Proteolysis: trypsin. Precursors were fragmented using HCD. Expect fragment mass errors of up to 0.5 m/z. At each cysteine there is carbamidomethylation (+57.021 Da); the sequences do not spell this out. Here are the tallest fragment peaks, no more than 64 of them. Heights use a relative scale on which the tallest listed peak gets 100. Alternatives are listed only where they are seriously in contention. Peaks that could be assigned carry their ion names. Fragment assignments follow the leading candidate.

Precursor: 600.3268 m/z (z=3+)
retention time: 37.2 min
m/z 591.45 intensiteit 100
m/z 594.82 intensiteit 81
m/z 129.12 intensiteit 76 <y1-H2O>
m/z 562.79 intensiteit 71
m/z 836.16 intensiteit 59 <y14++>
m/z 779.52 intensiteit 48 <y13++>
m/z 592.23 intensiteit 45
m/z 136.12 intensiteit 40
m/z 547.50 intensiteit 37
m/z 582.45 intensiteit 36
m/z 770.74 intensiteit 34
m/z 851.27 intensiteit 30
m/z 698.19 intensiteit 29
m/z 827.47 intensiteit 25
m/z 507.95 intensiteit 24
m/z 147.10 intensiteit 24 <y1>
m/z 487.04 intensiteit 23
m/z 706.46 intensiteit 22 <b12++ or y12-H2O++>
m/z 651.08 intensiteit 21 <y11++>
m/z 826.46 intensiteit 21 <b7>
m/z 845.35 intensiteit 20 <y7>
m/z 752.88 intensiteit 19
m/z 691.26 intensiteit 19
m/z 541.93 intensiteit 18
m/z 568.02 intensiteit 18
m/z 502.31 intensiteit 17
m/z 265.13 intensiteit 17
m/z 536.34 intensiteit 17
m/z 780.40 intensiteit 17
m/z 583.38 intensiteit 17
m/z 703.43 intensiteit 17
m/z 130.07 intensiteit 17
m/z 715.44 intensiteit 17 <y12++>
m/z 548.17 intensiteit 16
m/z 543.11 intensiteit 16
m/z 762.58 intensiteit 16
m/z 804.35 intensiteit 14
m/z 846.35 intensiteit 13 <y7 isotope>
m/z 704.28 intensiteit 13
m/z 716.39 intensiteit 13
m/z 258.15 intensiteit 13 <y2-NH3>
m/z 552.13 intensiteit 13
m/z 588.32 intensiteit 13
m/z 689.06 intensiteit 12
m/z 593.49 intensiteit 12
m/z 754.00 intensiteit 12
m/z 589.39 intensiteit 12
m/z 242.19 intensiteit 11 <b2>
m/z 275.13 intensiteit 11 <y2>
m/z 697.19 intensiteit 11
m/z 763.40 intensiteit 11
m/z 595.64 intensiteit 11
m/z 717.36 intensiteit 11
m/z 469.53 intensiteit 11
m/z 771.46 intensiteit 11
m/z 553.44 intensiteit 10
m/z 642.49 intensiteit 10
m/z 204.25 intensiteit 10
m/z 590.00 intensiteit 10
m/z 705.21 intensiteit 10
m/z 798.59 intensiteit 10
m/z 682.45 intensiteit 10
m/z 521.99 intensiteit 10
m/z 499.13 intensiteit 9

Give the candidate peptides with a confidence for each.
KIQEAQQKEEAQLQK, 99%

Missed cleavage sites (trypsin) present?
Yes, 2; the enzyme did not cut after K1 and K8.

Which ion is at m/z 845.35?
m/z 845.35 is y7: the last 7 residues (EEAQLQK), charge 1+.

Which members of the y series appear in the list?
y1, y2, y7, y11, y12, y13 and y14.

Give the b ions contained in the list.
b2 and b7.